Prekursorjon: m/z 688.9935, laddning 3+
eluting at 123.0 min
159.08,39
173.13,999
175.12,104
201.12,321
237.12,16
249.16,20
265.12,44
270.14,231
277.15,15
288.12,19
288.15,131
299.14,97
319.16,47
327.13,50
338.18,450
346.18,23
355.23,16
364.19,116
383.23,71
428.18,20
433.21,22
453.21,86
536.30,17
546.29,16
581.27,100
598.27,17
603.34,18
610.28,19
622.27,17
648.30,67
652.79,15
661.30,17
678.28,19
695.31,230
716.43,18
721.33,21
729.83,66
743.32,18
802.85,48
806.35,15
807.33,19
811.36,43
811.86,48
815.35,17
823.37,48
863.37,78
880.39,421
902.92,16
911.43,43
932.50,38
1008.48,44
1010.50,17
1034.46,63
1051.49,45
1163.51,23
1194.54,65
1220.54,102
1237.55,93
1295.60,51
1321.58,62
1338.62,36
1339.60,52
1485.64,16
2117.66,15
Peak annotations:
ion	m/z
int(TG)	159.08
a2+	173.13
y1+	175.12
b2+	201.12
int(YT-CO)	237.12
int(LY-CO)	249.16
int(YT)	265.12
b3-H2O+	270.14
int(LY)	277.15
b3+	288.15
int(YY-CO)	299.14
int(YY)	327.13
y2+	338.18
int(SLY-H2O)	346.18
int(SLY)	364.19
b4-H2O+	383.23
int(YYT)	428.18
y3+	453.21
b5-H2O+	546.29
y4+	581.27
y11-NH3++	661.30
y5-NH3+	678.28
y5+	695.31
y6+	823.37
y7-NH3+	863.37
y7+	880.39
y8-NH3+	1034.46
y8+	1051.49
y9-NH3+	1163.51
y10-NH3+	1220.54
y10+	1237.55
y11-NH3+	1321.58
y11+	1338.62
Top hit: SISLYYTGEK[Carbamyl]GQNQDYR, 0.90 or [Carbamyl]-SISLYYTGEKGQNQDYR, 0.05
Modifications: carbamylation on K10; Elemental formula: C89H133N25O32; Precursor error: +1.8 ppm; Share of listed intensity explained: 82%; Cleavages seen: 12 of 16; Source protein: Nucleolin (NCL, P19338); Location: 458-474; Observed mass: 2063.959 Da

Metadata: The specimen is from Homo sapiens. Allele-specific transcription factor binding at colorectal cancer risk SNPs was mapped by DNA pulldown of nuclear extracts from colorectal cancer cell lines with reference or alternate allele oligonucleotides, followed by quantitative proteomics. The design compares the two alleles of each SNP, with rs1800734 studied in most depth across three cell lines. Sample details: strain: LoVo. The proteins underwent trypsin digestion. Ions fragmented via HCD.